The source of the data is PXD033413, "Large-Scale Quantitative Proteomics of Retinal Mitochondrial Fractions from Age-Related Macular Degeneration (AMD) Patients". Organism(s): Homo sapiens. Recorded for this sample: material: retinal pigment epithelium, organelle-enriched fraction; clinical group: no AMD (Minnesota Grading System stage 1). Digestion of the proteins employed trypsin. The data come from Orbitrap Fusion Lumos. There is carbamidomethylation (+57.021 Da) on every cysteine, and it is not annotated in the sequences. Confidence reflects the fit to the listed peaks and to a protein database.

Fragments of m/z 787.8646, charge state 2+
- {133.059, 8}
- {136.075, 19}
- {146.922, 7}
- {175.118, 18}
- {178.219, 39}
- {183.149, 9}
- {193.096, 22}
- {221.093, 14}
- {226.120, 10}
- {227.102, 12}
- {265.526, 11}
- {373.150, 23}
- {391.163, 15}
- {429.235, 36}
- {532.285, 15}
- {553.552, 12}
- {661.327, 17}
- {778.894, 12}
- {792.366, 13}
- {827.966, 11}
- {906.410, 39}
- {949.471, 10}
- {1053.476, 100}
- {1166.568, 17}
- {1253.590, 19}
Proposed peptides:
#1 GYTSIFNMETQQR, 99%
Modifications: none
Mass error: -3.1 ppm
Bond coverage: 9 of 12
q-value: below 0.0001
Source protein: Striatin (STRN, O43815)
Protein's organism: Homo sapiens
Observed mass: 1573.715 Da
Order taken from the database: G1-Y2, T10-Q12
What each peak is: 1053.48 -> y8, 906.41 -> y7, 193.10 -> a2, 136.08 -> imm Y, 1253.59 -> y10, 175.12 -> y1, 661.33 -> y5, 1166.57 -> y9, 391.16 -> b4-H2O, 532.29 -> y4, 221.09 -> b2, 792.37 -> y6